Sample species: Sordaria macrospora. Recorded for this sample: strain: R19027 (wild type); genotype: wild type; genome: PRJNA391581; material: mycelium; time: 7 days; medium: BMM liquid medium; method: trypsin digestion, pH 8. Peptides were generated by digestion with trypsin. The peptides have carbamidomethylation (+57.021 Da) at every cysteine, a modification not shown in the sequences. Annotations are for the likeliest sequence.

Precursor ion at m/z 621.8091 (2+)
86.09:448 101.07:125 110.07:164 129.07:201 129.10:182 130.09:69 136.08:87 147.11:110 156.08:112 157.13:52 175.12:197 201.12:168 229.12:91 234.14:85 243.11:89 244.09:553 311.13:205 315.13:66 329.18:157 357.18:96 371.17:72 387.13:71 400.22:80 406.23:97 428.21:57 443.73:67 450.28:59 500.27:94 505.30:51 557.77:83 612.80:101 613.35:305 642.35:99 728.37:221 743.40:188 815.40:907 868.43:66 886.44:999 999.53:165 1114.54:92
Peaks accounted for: -
Call: unassigned
Precursor neutral mass: 1241.604 Da